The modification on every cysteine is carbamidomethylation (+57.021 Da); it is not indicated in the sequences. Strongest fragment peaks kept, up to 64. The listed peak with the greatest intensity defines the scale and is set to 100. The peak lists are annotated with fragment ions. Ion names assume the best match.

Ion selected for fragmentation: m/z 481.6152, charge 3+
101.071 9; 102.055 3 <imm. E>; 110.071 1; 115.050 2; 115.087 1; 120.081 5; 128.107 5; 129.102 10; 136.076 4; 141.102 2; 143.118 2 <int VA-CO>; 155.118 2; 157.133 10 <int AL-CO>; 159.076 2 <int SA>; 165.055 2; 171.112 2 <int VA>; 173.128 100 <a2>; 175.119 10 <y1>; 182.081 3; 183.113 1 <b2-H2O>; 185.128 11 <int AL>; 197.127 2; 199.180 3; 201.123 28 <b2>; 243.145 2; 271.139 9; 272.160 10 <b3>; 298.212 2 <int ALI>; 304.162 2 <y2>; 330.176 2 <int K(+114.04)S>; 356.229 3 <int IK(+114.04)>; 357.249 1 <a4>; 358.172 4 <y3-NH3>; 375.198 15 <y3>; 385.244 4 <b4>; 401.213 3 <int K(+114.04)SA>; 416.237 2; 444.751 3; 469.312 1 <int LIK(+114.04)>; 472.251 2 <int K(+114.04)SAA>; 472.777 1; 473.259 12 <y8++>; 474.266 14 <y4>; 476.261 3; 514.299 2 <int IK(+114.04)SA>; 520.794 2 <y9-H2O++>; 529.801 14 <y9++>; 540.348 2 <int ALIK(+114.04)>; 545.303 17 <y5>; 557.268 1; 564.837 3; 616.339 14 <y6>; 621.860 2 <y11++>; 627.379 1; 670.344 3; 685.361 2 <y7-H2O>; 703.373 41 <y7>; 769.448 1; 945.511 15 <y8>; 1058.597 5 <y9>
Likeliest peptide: TVALIK(+114.04)SAAVAER
Confidence: high
Modifications: a diglycine remnant of ubiquitin on K6
Chemical formula: C62H111N19O20
Theoretical neutral mass: 1441.8253 Da
Cleavages seen: 11 of 12
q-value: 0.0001
Protein: E3 ubiquitin-protein ligase TRIM47 (Trim47, Q8C0E3)
Position in protein: 256-268
Measured neutral mass: 1441.824 Da
Order not shown by the fragments: T1-V2

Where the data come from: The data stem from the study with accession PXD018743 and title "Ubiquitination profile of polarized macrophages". The sample material stems from Mus musculus. Recorded for this sample: material: macrophages; treatment: lipopolysaccharide; extract: K-ε-GG ubiquitin remnant peptide enrichment. Digestion enzyme: trypsin. Run on Q Exactive, fragmented with HCD.